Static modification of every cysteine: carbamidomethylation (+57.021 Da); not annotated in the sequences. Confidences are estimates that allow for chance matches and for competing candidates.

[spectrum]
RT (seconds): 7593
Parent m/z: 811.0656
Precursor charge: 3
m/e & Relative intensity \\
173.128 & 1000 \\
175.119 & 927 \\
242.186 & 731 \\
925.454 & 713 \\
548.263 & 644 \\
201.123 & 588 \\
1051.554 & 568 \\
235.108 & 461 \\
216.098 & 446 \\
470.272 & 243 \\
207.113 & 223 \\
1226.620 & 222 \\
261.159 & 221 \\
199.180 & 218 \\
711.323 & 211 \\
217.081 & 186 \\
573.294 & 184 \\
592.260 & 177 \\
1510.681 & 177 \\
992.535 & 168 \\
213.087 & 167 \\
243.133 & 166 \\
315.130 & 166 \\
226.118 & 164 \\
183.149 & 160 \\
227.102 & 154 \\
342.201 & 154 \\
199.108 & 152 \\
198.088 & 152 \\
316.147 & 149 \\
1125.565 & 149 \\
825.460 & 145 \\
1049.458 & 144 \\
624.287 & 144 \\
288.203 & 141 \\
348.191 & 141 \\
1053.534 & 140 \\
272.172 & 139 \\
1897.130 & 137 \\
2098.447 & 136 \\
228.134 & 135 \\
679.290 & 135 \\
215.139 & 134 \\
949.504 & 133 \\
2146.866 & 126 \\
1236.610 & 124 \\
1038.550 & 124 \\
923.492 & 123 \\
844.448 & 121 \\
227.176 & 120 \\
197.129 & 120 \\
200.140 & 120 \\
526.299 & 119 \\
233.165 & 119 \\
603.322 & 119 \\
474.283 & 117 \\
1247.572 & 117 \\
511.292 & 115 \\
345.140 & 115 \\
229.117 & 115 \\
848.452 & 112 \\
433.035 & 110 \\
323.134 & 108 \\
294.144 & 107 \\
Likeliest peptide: TVDFSEIGEQVTSLITYGAMNR
Confidence: strong
Chemical formula: C105H167N27O37S; Cleavages seen: 10 of 21; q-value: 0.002; Source protein: Sterile alpha motif domain-containing protein 9 (SAMD9, Q5K651); Position in protein: 767-788; Taxon: Homo sapiens; Observed mass: 2430.175 Da
Assigned peaks: y_1 175.119, y_5 548.263, y_6 711.323, y_8 925.454, y_9 1038.550, y_10 1125.565, y_11 1226.620, b_2 201.123, b_3 316.147, b_6 679.290, a_2 173.128, int(GEQ) 315.130

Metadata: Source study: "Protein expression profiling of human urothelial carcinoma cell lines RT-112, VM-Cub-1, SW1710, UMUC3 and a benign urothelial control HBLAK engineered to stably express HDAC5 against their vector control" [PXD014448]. Derived from Homo sapiens. Conditions of this sample: strain: RT-112; material: cultured cells; genotype: empty vector control; health: urothelial carcinoma; medium: DMEM GlutaMAX with 10% fetal calf serum. Proteins were proteolysed with trypsin. MS/MS on Q Exactive, fragmentation by HCD.